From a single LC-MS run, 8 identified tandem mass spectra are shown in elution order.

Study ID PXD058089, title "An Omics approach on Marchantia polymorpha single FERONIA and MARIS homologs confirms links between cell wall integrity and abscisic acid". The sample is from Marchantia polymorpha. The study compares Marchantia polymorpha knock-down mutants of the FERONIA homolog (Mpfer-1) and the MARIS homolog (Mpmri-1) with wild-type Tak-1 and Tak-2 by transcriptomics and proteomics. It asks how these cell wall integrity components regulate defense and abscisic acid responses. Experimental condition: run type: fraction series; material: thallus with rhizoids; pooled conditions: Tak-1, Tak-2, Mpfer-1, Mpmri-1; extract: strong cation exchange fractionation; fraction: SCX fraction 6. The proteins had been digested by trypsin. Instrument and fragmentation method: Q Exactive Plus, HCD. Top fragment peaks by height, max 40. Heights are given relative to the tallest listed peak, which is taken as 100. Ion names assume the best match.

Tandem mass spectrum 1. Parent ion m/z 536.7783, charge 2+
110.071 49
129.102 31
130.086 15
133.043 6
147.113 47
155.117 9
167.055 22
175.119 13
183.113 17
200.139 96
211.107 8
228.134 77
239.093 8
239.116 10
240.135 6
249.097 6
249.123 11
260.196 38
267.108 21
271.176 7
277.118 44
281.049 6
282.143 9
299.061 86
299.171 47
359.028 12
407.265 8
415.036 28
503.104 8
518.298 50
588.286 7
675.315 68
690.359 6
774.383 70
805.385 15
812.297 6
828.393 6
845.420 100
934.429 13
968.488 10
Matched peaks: y1 at 175.12, y5 at 588.29, y6 at 675.32, y7 at 774.38, y8 at 845.42, b2 at 228.13, b3 at 299.17, y8-NH3 at 828.39, b2-NH3 at 211.11, b3-NH3 at 282.14, a2 at 200.14, a3 at 271.18
Best hit: NLAVSNNGQR [very high]
Modifications: none
Formula: C42H73N17O16

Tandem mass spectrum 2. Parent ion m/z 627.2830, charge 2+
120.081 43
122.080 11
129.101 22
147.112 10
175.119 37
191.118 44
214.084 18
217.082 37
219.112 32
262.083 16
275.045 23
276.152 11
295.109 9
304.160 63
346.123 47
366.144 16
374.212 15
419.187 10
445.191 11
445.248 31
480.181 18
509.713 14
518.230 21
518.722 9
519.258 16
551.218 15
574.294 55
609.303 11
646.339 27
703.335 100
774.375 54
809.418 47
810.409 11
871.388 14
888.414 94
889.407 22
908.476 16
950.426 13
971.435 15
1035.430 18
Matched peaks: y1 at 175.12, y3 at 374.21, y4 at 445.25, y5 at 574.29, y6 at 703.34, y7 at 774.38, y8 at 888.41, y9²⁺ at 518.23, b2 at 219.11, b3 at 366.14, b5 at 551.22, y8-NH3 at 871.39, y9-NH3²⁺ at 509.71, a2 at 191.12, int M[+15.9949]N at 262.08, int FM[+15.9949] at 295.11, F immonium at 120.08
Best hit: AFM[+15.9949]NAEEAAQR [very high]
Modifications: oxidation on M3
Formula: C51H80N16O19S
Probably mixed in: TDEVYKVDER (2+), giving b2 at 217.08, y2 at 304.16, b3 at 346.12, y3 at 419.19, b4 at 445.19, y6 at 809.42, y7 at 908.48

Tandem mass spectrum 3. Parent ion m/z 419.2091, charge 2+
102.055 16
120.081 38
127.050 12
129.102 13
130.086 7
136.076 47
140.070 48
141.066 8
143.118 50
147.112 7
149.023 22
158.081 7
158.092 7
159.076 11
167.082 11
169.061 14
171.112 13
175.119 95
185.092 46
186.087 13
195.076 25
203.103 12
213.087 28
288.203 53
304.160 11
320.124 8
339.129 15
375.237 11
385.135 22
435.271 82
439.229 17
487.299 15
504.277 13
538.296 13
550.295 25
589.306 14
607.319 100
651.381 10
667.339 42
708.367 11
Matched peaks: y1 at 175.12, y2 at 288.20, y3 at 435.27, y4 at 550.30, y5 at 607.32, y5²⁺ at 304.16, y6 at 708.37, y1-NH3 at 158.09, y5-H2O at 589.31, b2-H2O at 213.09, b4-H2O at 385.14, a1 at 102.06, a2 at 203.10, int TG-H2O at 141.07, int TG at 159.08, int GDF at 320.12, F immonium at 120.08
Best hit: ETGDFIR [very high]
Modifications: none
Formula: C36H56N10O13

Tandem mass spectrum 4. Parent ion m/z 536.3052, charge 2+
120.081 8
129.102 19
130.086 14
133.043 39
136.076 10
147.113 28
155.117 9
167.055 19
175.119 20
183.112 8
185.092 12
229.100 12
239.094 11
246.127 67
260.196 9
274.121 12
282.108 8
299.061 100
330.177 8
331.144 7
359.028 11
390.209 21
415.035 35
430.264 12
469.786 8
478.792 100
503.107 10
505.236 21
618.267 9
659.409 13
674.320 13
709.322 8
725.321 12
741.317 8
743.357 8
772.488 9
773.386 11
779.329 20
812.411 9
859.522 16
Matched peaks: y1 at 147.11, y2 at 260.20, y6 at 659.41, y7 at 772.49, y8 at 859.52, y8²⁺ at 430.26, y9²⁺ at 478.79, b8 at 812.41, y1-H2O at 129.10, y1-NH3 at 130.09, y9-H2O²⁺ at 469.79, b3-H2O at 282.11, a2 at 185.09
Best hit: DPSLKDGVIK [very high]
Modifications: none
Formula: C47H82N12O16
Source protein: acetylglutamate kinase (AXG93_2752s1960, A0A176VTP7)
Location: 102-111

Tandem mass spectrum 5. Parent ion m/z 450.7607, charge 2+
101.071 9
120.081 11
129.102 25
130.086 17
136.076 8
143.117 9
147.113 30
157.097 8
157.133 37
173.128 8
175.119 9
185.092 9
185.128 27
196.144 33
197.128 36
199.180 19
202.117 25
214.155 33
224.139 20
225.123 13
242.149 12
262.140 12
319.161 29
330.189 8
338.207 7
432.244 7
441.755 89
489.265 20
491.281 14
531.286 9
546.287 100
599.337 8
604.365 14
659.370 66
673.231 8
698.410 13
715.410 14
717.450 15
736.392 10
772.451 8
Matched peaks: y1 at 147.11, y2 at 262.14, y3 at 319.16, y4 at 432.24, y5 at 489.27, y6 at 546.29, y7 at 659.37, y7²⁺ at 330.19, y8 at 772.45, b2 at 242.15, y1-H2O at 129.10, y1-NH3 at 130.09, b2-H2O at 224.14, b2-NH3 at 225.12, b3-NH3 at 338.21, b8-H2O at 736.39, a1 at 101.07, a2 at 214.16, precursor-H2O²⁺ at 441.76
Best hit: QLLGGIGDK [very high]
Modifications: none
Formula: C39H69N11O13

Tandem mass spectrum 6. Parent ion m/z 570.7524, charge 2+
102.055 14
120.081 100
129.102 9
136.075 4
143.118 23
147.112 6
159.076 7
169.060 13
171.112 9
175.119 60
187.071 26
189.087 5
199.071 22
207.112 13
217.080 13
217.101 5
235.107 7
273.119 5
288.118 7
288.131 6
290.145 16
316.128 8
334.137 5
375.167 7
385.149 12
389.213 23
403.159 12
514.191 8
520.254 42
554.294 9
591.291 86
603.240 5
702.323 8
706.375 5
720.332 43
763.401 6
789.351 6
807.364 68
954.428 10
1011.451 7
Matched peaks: y1 at 175.12, y2 at 290.15, y3 at 389.21, y4 at 520.25, y5 at 591.29, y6 at 720.33, y7 at 807.36, y8 at 954.43, y9 at 1011.45, b2 at 187.07, b3 at 334.14, y2-NH3 at 273.12, y6-H2O at 702.32, y7-H2O at 789.35, b2-H2O at 169.06, b3-H2O at 316.13, b4-H2O at 403.16, b6-H2O at 603.24, a1 at 102.06, a2 at 159.08, int SE-CO at 189.09, int SE-H2O at 199.07, int FS-CO at 207.11, int SE at 217.08, int FS at 235.11, int SEA at 288.12, F immonium at 120.08
Best hit: EGFSEAMVDR [very high]
Modifications: none
Formula: C47H73N13O18S

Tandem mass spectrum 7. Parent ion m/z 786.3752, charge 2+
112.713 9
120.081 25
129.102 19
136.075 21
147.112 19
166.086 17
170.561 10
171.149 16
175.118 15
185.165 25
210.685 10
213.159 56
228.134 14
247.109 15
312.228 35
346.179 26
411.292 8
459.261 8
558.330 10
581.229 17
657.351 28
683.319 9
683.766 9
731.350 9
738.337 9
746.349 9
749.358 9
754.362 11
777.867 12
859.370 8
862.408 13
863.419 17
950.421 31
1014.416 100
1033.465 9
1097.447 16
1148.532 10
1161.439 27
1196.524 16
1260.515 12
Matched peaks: y1 at 175.12, y8 at 1014.42, y9 at 1161.44, y9²⁺ at 581.23, y10 at 1260.52, b2 at 213.16, b3 at 312.23, b4 at 411.29, b5 at 558.33, y6-CH4SO at 738.34, y8-CH4SO at 950.42, y9-CH4SO at 1097.45, y10-CH4SO at 1196.52, a2 at 185.17, precursor-NH3²⁺ at 777.87, int VM[+15.9949] at 247.11, int VVM[+15.9949] at 346.18, int IVVM[+15.9949] at 459.26, Y immonium at 136.08
Best hit: VIVVM[+15.9949]PDTYSM[+15.9949]ER [high]
Modifications: oxidation on M5 and oxidation on M11
Formula: C67H110N16O23S2
Source protein: Cysteine synthase (AXG93_1200s1410, A0A176WJR5)
Location: 131-143

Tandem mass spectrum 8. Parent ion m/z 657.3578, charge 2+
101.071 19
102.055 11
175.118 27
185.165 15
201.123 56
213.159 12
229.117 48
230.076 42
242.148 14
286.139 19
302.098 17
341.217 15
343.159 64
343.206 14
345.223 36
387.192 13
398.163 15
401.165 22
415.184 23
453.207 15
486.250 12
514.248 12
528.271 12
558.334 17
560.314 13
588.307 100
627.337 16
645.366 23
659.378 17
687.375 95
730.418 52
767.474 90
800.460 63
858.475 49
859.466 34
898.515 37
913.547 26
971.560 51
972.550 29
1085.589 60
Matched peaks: y1 at 175.12, y3 at 345.22, y6 at 588.31, y7 at 687.38, y8 at 800.46, y9 at 913.55, y11 at 1085.59, b2 at 229.12, b3 at 286.14, b4 at 401.17, b5 at 514.25, b6 at 627.34, a2 at 201.12, a5 at 486.25, int LV-CO at 185.17, int LV at 213.16, int EGD at 302.10, int LVGA at 341.22, int VGAD at 343.16, int EGDL at 415.18, E immonium at 102.06
Best hit: VEGDLLVGADGIR [very high]
Modifications: none
Formula: C56H96N16O20
Source protein: Zeaxanthin epoxidase, chloroplastic (AXG93_2381s1240, A0A176VND1)
Location: 273-285